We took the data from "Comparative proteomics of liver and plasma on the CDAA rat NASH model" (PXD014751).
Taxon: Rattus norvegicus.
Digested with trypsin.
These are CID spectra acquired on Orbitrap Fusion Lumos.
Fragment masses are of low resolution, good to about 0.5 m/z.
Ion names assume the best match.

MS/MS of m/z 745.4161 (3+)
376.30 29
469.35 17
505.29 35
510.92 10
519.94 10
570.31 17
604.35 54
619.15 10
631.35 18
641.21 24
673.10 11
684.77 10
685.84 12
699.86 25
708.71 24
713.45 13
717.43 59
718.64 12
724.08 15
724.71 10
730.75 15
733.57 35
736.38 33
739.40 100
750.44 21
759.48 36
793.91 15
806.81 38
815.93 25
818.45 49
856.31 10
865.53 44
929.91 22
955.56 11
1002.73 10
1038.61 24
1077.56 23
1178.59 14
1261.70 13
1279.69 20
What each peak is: 376.30: y(1), 505.29: y(2), 570.31: y(8)-H2O++, 604.35: y(3), 631.35: b(10)-H2O++, 699.86: b(11)-H2O++, 708.71: b(11)++, 717.43: y(4), 739.40: prec-H2O+++, 750.44: b(12)-H2O++, 759.48: b(12)++, 806.81: b(13)-H2O++, 815.93: b(13)++, 818.45: y(5), 865.53: b(14)++, 929.91: b(15)++, 955.56: y(6), 1038.61: y(7)-H2O, 1077.56: b(8), 1178.59: b(9), 1279.69: b(10)
Top hit: [TMT6plex]-AVLQTYGDTTHTLVEK[TMT6plex] 99%
Explained intensity: 71%
Cleavages seen: 8 of 15
From protein: 4-hydroxyphenylpyruvate dioxygenase (Hpd, P32755)
Location: 134-149
Species: Rattus norvegicus
Measured neutral mass: 2233.226 Da
Order not shown by the fragments: A1-D8